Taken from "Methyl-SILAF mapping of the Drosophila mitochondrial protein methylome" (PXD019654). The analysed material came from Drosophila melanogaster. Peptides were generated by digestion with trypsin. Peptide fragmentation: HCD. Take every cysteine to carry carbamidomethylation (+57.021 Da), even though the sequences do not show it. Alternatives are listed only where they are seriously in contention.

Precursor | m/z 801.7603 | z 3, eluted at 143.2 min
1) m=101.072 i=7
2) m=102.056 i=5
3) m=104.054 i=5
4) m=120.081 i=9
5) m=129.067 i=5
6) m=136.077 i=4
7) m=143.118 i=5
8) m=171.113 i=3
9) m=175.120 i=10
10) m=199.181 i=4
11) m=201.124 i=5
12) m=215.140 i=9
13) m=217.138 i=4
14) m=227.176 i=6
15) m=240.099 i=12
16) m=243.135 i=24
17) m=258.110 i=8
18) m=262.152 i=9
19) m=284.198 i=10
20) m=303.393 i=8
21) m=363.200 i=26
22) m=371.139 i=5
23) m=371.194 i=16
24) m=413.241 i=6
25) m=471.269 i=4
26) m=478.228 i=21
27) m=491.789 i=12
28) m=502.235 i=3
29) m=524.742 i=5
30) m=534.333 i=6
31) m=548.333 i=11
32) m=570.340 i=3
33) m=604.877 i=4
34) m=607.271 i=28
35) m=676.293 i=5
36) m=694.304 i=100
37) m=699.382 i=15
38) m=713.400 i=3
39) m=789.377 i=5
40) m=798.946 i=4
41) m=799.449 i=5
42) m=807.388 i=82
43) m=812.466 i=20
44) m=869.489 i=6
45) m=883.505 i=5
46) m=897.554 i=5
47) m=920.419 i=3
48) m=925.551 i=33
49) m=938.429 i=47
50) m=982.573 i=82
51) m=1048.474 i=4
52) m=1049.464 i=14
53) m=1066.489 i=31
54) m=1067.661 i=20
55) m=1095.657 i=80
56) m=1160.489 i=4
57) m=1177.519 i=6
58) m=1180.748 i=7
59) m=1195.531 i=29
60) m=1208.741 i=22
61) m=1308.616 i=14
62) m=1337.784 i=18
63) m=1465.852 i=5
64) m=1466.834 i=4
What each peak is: {"immonium Q": 101.072, "immonium E": 102.056, "immonium M": 104.054, "int(LG-CO)": 143.118, "int(LG)": 171.113, "y1": 175.120, "int(LL-CO)": 199.181, "b2": 201.124, "int(EL-CO)": 215.140, "int(LL)": 227.176, "int(EQ-H2O)": 240.099, "int(EL)": 243.135, "int(EQ)": 258.110, "y2": 262.152, "int(LLG)": 284.198, "y3": 363.200, "int(LEQ)": 371.194, "int(ELLG)": 413.241, "b4": 471.269, "y4": 478.228, "b9^2": 491.789, "int(LEQM)": 502.235, "y9-H2O^2": 524.742, "b10^2": 548.333, "b5": 570.340, "b11^2": 604.877, "y5": 607.271, "y6-H2O": 676.293, "y6": 694.304, "b6": 699.382, "y7-H2O": 789.377, "b14^2": 798.946, "b14^2 iso1": 799.449, "y7": 807.388, "b7": 812.466, "a8": 897.554, "y8-H2O": 920.419, "b8": 925.551, "y8": 938.429, "b9": 982.573, "y9-H2O": 1048.474, "y9-NH3": 1049.464, "y9": 1066.489, "a10": 1067.661, "b10": 1095.657, "y10-H2O": 1177.519, "a11": 1180.748, "y10": 1195.531, "b11": 1208.741, "y11": 1308.616, "b12": 1337.784, "b13": 1465.852}
First choice: VTNRVELLGILEQMLSEDTSR [very strong, 99%]
PTMs: none | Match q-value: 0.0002